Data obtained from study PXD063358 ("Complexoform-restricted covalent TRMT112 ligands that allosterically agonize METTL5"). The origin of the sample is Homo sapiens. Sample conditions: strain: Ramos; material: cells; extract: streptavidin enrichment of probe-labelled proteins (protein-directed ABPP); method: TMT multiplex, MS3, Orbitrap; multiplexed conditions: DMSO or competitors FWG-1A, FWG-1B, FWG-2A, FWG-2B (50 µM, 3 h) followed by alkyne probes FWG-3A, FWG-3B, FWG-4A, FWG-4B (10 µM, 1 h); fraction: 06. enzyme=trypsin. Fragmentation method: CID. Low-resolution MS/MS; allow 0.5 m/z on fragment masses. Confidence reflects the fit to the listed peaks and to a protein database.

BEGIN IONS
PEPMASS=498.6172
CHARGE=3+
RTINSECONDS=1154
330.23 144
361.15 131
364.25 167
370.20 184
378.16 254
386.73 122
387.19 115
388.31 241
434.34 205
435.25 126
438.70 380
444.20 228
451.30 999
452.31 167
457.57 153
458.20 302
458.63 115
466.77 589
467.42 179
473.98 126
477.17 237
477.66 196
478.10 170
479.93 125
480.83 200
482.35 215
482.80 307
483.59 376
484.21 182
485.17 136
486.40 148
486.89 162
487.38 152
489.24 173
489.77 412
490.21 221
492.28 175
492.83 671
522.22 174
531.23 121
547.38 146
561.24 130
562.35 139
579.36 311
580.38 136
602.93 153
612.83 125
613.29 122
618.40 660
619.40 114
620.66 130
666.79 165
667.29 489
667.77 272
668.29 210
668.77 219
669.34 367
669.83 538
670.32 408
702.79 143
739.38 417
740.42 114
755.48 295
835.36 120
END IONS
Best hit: [TMTpro]-ELAHC[Carbamidomethyl]QK[TMTpro]
Conf.: 0.99
Not ruled out: none in contention
Modifications: a TMTpro tag on the N-terminus, carbamidomethylation on C5 and a TMTpro tag on K7; Error: -1.3 ppm; Protein's organism: Homo sapiens; Measured neutral mass: 1492.830 Da
Interpreted peaks: y1 = 451.30 | y2 = 579.36 | y3 = 739.38 | y4 2+ = 438.70 | b2 = 547.38 | b3 = 618.40 | b4 = 755.48 | b4 2+ = 378.16 | b5 2+ = 458.20 | b6 2+ = 522.22 | y2-NH3 = 562.35 | p-H2O 3+ = 492.83 | y1 isotope = 452.31 | y2 isotope = 580.38 | b3 isotope = 619.40 | y3 isotope = 740.42